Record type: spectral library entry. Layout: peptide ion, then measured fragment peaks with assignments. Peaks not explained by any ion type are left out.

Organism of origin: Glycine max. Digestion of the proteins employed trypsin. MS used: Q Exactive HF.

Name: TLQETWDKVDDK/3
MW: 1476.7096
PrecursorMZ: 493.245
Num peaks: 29
102.056 3 immonium E
129.102 28 y1-H2O
130.086 13 y1-NH3
147.113 20 y1
159.092 16 immonium W
187.144 100 a2
197.129 3 b2-H2O
215.139 11 b2
230.114 6 int(QE-CO)
240.098 3 int(QE-H2O)
242.150 4 int(LQ)
244.130 5 y2-H2O
245.113 2 y2-NH3
258.109 4 int(QE)
262.140 26 y2
315.202 4 a3
343.198 3 b3
359.156 3 y3-H2O
377.167 9 y3
403.162 5 int(TWD)
430.210 2 int(WDK)
458.227 5 y4-H2O
476.236 6 y4
604.331 7 y5
623.289 2 y10-H2O++
623.785 5 y10-NH3++
719.360 8 y6
905.440 4 y7
1006.486 4 y8
Certainty: very strong

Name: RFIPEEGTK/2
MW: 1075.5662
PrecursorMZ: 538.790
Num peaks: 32
84.045 20 immonium E-H2O
84.081 77 immonium K-NH3
86.097 41 immonium L/I
102.055 28 immonium E
120.081 20 immonium F
129.102 100 y1-H2O
130.086 62 y1-NH3
131.081 13 int(GT-CO)
141.066 9 int(GT-H2O)
147.112 96 y1
159.076 17 int(GT)
227.102 6 int(PE)
230.150 10 y2-H2O
248.160 25 y2
304.175 6 b2
305.181 40 y3
356.143 13 int(PEE)
389.263 35 a3
416.212 12 y4-H2O
417.260 54 b3
434.224 19 y4
529.783 13 prec-H2O++
530.271 12 prec-NH3++
615.360 16 a5
642.306 9 y6-H2O
643.357 42 b5
660.314 24 y6
744.403 22 a6
772.392 29 b6
829.415 32 b7
902.469 23 a8
930.465 10 b8
Certainty: very strong

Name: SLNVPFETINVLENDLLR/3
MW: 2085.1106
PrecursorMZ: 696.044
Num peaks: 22
173.128 71 a2
175.118 31 y1
186.123 43 int(NV-CO)
197.127 8 int(VP)
201.123 46 b2
214.118 13 int(NV)
215.139 7 int(TI)
217.132 42 int(PF-CO)
228.134 8 int(LN)
245.128 32 int(PF)
315.165 90 b3
343.159 7 int(NDL)
374.171 43 int(PFE)
386.240 13 a4
401.286 31 y3
414.232 33 b4
630.357 35 y5
759.399 75 y6
872.482 100 y7
971.554 22 y8
1085.587 48 y9
1428.780 9 y12
Certainty: very strong

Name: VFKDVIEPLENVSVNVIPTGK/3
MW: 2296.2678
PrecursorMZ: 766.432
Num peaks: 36
171.112 2 int(PT-CO)
183.149 13 int(PL-CO)
186.123 9 y2-H2O
187.107 6 y2-NH3
199.107 3 int(PT)
204.135 14 y2
211.144 9 int(PL)
214.119 11 int(NV)
215.139 7 int(IE-CO)
219.149 8 a2
227.102 5 int(EP)
243.134 6 int(IE)
247.144 3 b2
283.141 5 int(NVS-H2O)
301.152 12 int(NVS)
305.183 9 y3
313.186 9 int(VNV)
327.203 3 int(NVI)
328.188 3 int(DVI)
340.186 12 int(IEP)
343.198 2 b6-NH3++
384.224 11 y4-H2O
400.219 12 int(NVSV)
402.235 100 y4
456.284 3 int(KDVI)
490.267 8 b4
515.321 14 y5
553.301 6 int(PLENV)
561.342 2 a5
589.337 9 b5
702.419 8 b6
728.432 14 y7
827.498 6 y8
831.460 18 b7
842.444 16 b15++
914.532 20 y9
Certainty: very strong